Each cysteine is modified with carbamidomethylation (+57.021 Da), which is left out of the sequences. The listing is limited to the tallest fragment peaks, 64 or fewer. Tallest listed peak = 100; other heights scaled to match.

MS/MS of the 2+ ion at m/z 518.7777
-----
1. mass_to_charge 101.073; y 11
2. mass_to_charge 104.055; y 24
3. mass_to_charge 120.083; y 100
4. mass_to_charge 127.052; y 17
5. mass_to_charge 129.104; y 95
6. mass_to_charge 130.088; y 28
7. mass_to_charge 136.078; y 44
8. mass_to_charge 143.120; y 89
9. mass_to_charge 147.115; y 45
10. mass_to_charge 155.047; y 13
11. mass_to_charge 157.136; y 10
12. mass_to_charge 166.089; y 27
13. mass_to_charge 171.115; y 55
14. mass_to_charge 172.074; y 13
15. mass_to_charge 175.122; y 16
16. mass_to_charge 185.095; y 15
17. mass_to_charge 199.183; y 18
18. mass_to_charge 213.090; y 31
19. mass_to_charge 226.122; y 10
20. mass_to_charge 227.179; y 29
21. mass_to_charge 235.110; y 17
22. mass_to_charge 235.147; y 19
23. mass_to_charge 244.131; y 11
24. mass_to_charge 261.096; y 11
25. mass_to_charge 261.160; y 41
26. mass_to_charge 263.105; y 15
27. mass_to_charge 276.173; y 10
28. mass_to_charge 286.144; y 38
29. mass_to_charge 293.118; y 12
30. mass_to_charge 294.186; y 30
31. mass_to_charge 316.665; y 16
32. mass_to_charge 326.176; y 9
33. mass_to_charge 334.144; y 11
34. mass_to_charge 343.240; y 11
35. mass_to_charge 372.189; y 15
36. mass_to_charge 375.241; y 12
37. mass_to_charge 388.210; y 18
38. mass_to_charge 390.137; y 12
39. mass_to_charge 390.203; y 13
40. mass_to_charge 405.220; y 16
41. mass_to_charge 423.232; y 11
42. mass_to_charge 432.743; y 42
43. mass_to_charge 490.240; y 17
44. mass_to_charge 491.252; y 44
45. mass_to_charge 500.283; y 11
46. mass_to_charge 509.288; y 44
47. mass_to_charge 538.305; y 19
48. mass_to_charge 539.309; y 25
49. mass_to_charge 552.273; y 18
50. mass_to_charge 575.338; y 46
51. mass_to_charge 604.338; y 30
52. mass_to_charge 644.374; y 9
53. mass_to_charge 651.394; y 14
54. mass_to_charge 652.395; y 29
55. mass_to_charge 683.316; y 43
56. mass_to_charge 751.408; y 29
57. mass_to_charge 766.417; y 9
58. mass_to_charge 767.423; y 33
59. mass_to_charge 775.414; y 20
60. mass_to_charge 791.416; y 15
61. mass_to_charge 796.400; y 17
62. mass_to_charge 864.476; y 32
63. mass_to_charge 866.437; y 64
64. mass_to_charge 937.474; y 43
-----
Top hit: VADFLTENK
ID confidence: 99%
Chemical formula: C46H73N11O16; Calculated mass: 1035.5237 Da; Source protein: Glycine--tRNA ligase beta subunit (glyS, A0AAW8RCC2); Residues: 30-38; Taxon: Carnobacterium divergens; Stretches of unproven order: none
Matched peaks: [(147.12, "y1"), (261.16, "y2"), (390.20, "y3"), (491.25, "y4"), (604.34, "y5"), (751.41, "y6"), (866.44, "y7"), (937.47, "y8"), (171.12, "b2"), (286.14, "b3"), (129.10, "y1-H2O"), (130.09, "y1-NH3"), (244.13, "y2-NH3"), (372.19, "y3-H2O"), (143.12, "a2"), (334.14, "internal ADF"), (120.08, "imm(F)")]
Probable co-eluting peptide: FKNNQQIMEEFK (3+, m/z 519.26): b2 276.17, y2 294.19, y3 423.23, y4 552.27, y5 683.32, y6 796.40

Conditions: Sample conditions: material: bacterial cells; medium: meat simulation medium; time: exponential growth phase. Protease: trypsin. Fragmentation: HCD; instrument: Q Exactive HF-X.